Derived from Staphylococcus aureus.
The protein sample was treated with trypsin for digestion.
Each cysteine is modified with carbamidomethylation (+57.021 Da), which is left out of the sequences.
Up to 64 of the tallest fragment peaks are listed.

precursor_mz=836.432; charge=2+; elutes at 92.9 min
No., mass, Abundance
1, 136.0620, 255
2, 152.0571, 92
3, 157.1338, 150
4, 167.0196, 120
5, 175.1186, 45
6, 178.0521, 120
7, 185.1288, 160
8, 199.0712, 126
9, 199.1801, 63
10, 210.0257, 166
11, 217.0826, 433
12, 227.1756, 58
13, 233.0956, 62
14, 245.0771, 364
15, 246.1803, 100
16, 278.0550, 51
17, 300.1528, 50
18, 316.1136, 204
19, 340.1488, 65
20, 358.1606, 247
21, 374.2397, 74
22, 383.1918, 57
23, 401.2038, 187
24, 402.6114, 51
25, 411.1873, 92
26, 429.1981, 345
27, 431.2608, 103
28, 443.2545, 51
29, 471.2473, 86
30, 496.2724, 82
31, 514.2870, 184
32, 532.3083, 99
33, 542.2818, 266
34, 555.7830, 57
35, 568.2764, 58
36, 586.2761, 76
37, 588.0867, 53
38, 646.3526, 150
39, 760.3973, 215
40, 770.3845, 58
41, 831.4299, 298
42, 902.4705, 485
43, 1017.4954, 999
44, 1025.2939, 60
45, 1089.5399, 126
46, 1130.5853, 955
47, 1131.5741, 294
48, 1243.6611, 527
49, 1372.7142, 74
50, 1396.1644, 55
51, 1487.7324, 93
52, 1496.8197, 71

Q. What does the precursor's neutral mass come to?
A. The expression (m/z − 1.00728) × 2 evaluates to 1670.849 Da.

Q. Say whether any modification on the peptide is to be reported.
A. Yes, specifically deamidation on N3.

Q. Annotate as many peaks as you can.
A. 157.1338 a_2 | 185.1288 b_2 | 199.1801 int IL-CO | 217.0826 int N[Deamidated]E-CO | 227.1756 int IL | 245.0771 int N[Deamidated]E | 246.1803 y_2 | 300.1528 b_3 | 316.1136 int AN[Deamidated]E | 340.1488 int N[Deamidated]EI-H2O | 358.1606 int N[Deamidated]EI | 374.2397 y_4 | 401.2038 a_4 | 411.1873 b_4-H2O | 429.1981 b_4 | 431.2608 y_5 | 471.2473 int N[Deamidated]EIL | 514.2870 a_5 | 532.3083 y_6 | 542.2818 b_5 | 646.3526 y_7 | 760.3973 y_8 | 770.3845 b_7 | 831.4299 y_9 | 902.4705 y_10 | 1017.4954 y_11 | 1130.5853 y_12 | 1243.6611 y_13 | 1372.7142 y_14 | 1487.7324 y_15

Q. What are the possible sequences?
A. LAN[Deamidated]EILDAANNTGGAVK - 99%